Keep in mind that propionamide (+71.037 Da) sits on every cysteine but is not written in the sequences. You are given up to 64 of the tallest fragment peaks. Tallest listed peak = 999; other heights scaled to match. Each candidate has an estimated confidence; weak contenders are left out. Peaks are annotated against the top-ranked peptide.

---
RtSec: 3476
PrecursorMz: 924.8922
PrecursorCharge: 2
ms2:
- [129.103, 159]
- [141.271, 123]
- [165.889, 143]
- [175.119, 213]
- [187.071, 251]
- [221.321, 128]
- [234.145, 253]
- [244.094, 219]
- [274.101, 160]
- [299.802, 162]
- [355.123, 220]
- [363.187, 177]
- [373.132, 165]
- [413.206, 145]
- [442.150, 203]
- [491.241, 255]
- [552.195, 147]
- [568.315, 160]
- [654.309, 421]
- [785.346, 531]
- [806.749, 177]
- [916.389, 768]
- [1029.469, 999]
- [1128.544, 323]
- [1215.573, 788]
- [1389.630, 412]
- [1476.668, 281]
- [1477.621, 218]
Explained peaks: y2 +SK = 234.145; y3 +E = 363.187; y4 +Q = 491.241; y5 +Y = 654.309; y6 +M = 785.346; y7 +M = 916.389; y8 +L = 1029.469; y9 +V = 1128.544; y10 +S = 1215.573; y11 +C = 1389.630; y12 +S = 1476.668; b2 +AD = 187.071; b3 +G = 244.094; b4 +E = 373.132; y1-H2O = 129.103; b4-H2O = 355.123; b5-H2O = 442.150; int GES = 274.101
Proposed peptide: ADGESCSVLMMYQESK (99%)
Modifications: only the fixed ones | Theoretical neutral mass: 1847.7740 Da | Mass error: -2.2 ppm | Backbone bonds with an ion: 13 of 15 | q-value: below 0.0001 | Protein: Antithrombin-III (SERPINC1, P41361) | Location: 275-290 | Order taken from the database: A1-D2, S15-K16

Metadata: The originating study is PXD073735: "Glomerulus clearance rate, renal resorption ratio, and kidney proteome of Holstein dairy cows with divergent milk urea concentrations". The sample was sourced from Bos taurus. The sample: strain: German Holstein; material: kidney cortex and medulla; medium: total mixed ration, 15% crude protein. Proteolysis: trypsin. Instrument for these spectra: Q Exactive HF.